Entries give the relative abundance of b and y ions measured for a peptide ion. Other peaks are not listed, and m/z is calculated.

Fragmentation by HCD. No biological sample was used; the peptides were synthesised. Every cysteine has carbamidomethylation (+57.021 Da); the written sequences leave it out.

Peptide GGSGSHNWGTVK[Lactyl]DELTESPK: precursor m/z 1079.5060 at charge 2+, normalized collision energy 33
147.113, 213 y1
244.166, 615 y2
331.198, 420 y3
483.195, 337 b6
561.288, 233 y5
597.238, 245 b7
783.317, 355 b8
918.441, 168 y8
1040.454, 197 b11
1118.558, 177 y9
1217.626, 999 y10
1375.695, 493 y12
1561.774, 344 y13
1914.846, 150 b18

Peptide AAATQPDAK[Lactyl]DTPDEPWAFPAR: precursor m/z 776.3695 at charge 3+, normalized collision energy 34
143.081, 97 b2
175.119, 999 y1
214.119, 128 b3
246.156, 108 y2
315.166, 148 b4
343.209, 280 y3
490.277, 296 y4
561.314, 303 y5
571.770, 86 b11++
747.394, 187 y6
844.446, 591 y7
973.489, 195 y8
1041.476, 100 b19++
1142.532, 132 b11
1185.569, 208 y10

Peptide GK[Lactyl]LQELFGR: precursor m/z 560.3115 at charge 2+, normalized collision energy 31
175.119, 999 y1
232.140, 62 y2
258.145, 252 b2
371.229, 95 b3
375.201, 8 y6++
379.209, 87 y3
444.745, 6 b7++
492.293, 76 y4
499.287, 38 b4
531.801, 20 y8++
621.336, 73 y5
628.330, 1 b5
749.394, 183 y6
862.478, 258 y7
888.483, 3 b7
1062.594, 4 y8

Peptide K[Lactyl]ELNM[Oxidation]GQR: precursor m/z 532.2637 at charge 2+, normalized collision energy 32
175.119, 235 y1
254.121, 4 y4++
303.178, 179 y2
311.142, 22 y5++
330.166, 692 b2
360.199, 215 y3
367.684, 40 y6++
443.250, 360 b3
507.234, 203 y4
621.277, 499 y5
704.328, 27 b5
734.361, 999 y6
761.350, 4 b6
863.404, 436 y7
889.408, 27 b7

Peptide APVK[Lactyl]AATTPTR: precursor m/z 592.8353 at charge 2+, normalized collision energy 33
169.097, 332 b2
175.119, 81 y1
268.166, 104 b3
276.167, 8 y2
359.198, 4 y7++
373.219, 131 y3
459.256, 45 y8++
468.282, 231 b4
474.267, 87 y4
508.790, 42 y9++
539.319, 112 b5
557.317, 394 y10++
575.315, 199 y5
610.356, 29 b6
646.352, 480 y6
711.404, 8 b7
717.389, 999 y7
917.505, 797 y8
1016.573, 381 y9
1113.626, 27 y10

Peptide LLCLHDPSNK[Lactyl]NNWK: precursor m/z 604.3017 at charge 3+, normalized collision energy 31
147.113, 999 y1
227.175, 147 b2
333.192, 244 y2
447.235, 85 y3
530.265, 42 y8++
561.278, 363 y4
587.778, 94 y9++
656.307, 149 y10++
712.849, 51 y11++
752.376, 103 b6
761.394, 154 y5
792.865, 83 y12++
849.429, 128 b7
875.437, 53 y6
936.461, 93 b8
962.469, 59 y7
1059.522, 388 y8
1174.549, 95 y9
1311.608, 40 y10

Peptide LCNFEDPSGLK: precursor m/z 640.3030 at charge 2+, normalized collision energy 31
147.113, 274 y1
260.197, 55 y2
274.122, 473 b2
317.218, 58 y3
388.165, 101 b3
404.250, 53 y4
501.303, 999 y5
535.233, 43 b4
583.761, 100 y10++
616.330, 283 y6
664.276, 9 b5
745.373, 317 y7
876.356, 13 b7
892.441, 331 y8
1006.484, 545 y9
1020.409, 15 b9
1133.493, 4 b10
1166.515, 113 y10

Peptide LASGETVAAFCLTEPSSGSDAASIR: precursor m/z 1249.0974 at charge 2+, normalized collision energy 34
175.119, 174 y1
185.128, 45 b2
272.160, 40 b3
288.203, 43 y2
375.235, 105 y3
446.272, 58 y4
458.225, 74 b5
517.309, 414 y5
559.272, 43 b6
658.341, 60 b7
729.378, 41 b8
776.390, 76 y8
800.415, 33 b9
863.422, 57 y9
950.454, 32 y10
1047.506, 999 y11
1176.549, 197 y12
1277.597, 263 y13
1390.681, 118 y14
1550.712, 251 y15
1697.780, 262 y16
1768.817, 160 y17
1839.854, 162 y18
1938.923, 35 y19

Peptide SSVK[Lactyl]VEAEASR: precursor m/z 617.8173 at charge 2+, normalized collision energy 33
175.071, 83 b2
175.119, 288 y1
267.138, 19 y5++
274.140, 41 b3
333.188, 118 y3
462.231, 74 y4
474.256, 137 b4
481.251, 75 y8++
530.785, 25 y9++
533.268, 290 y5
573.324, 18 b5
662.310, 780 y6
761.379, 999 y7
961.495, 595 y8
1060.563, 103 y9

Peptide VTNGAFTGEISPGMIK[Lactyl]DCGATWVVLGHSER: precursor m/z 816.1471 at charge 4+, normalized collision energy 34
175.119, 311 y1
201.123, 184 b2
304.162, 118 y2
391.194, 201 y3
448.751, 109 y8++
528.253, 317 y4
585.274, 938 y5
698.358, 890 y6
748.362, 81 b8
797.426, 999 y7
877.405, 205 b9
893.931, 92 y15++
896.495, 486 y8
1082.574, 511 y9
1183.622, 363 y10
1311.680, 222 y12

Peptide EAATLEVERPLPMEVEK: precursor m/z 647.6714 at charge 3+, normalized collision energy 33
147.113, 317 y1
201.087, 222 b2
272.124, 81 b3
276.155, 237 y2
366.683, 32 y6++
375.224, 186 y3
504.266, 86 y4
549.802, 128 y9++
614.324, 126 y10++
663.858, 450 y11++
719.374, 165 b13++
728.379, 999 y12++
732.360, 339 y6
784.921, 834 y13++
835.445, 465 y14++
870.964, 418 y15++
906.482, 51 y16++
942.496, 143 y8
1098.598, 48 y9
1326.709, 60 y11
1455.751, 40 y12